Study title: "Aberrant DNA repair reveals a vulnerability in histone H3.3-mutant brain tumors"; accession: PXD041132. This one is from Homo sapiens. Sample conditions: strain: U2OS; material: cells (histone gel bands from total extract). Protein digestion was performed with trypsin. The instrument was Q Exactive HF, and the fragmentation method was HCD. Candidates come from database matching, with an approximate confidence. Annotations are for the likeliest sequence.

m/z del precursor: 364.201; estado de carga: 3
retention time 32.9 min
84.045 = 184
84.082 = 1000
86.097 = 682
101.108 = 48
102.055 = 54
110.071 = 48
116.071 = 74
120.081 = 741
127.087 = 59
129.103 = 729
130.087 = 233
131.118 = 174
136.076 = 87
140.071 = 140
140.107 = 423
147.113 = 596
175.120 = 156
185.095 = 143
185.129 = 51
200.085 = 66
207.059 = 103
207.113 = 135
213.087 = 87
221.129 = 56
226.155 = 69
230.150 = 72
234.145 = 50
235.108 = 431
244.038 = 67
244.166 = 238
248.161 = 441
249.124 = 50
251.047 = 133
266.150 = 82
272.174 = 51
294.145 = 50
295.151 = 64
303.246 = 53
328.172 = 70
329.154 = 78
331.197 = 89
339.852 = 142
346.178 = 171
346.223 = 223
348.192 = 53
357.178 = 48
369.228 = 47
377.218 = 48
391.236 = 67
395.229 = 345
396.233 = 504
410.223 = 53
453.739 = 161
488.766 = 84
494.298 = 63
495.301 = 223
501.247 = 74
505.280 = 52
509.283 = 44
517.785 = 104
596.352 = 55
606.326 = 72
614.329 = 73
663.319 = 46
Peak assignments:
147.113	y1 +K
244.166	y2 +P
391.236	y3 +F
505.280	y4 +N
606.326	y5 +T
453.739	y8(2+) +GDK
357.178	b3 +K[Propionyl]GD
129.103	y1-18
130.087	y1-17
226.155	y2-18
295.151	y5-17(2+)
84.082	imm(K-17)
101.108	imm(K)
120.081	imm(F)
Putative peptide: K[Propionyl]GDKTNFPK
Match probability: 85%
Alternative assignments: [Propionyl]-KGDKTNFPK 5%
Cleavages seen: 7 of 8; Taxon: Homo sapiens; Residues the ladder does not order: G2-D3